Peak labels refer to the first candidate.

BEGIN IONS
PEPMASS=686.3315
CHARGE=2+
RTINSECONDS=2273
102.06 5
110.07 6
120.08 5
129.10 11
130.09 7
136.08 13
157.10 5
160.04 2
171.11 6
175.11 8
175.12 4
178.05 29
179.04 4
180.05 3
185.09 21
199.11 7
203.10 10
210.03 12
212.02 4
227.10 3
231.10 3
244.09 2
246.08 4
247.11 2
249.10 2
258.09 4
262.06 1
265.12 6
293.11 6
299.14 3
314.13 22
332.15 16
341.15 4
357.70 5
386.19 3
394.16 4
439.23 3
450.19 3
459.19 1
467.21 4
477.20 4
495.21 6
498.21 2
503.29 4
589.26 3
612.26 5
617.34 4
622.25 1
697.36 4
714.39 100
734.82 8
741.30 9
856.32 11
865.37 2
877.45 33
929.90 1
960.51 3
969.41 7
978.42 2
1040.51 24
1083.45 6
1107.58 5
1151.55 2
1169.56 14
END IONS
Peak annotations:
  175.12 y1 +R
  503.29 y5
  617.34 y6 +N
  714.39 y7 +P
  357.70 y7^2+
  877.45 y8 +Y
  439.23 y8^2+
  1040.51 y9 +Y
  1169.56 y10 +E
  203.10 b2 +TT
  332.15 b3 +E
  495.21 b4 +Y
  697.36 y7-NH3
  1151.55 y10-H2O
  185.09 b2-H2O
  314.13 b3-H2O
  477.20 b4-H2O
  175.11 a2
  467.21 a4
  171.11 GL internal
  231.10 TE internal
  265.12 EY-CO internal
  293.11 EY internal
  394.16 TEY internal
  102.06 Imm-E
  136.08 Imm-Y
Proposed sequence: TTEYYPNGGLTR - 99%
Elemental formula: C60H90N16O21
Calculated mass: 1370.6466 Da
Precursor mass error: +1.3 ppm
Intensity explained: 63%
Order not shown by the fragments: G8-T11
Probably mixed in: TPENFPC[+57.0215]KNLDENYC[+57.0215]R (3+, m/z 686.30): b2 199.11, y3 498.21, b5 589.26, y4 612.26, y5 741.30, y6 856.32, y7 969.41, y8 1083.45

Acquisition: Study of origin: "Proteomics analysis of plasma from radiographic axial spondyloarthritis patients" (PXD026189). In terms of species, the sample is from Homo sapiens. The sample: material: depleted plasma; treatment: adalimumab; clinical group: axial spondyloarthritis, non-responder. The enzyme used for digestion was trypsin. MS used: Q Exactive HF.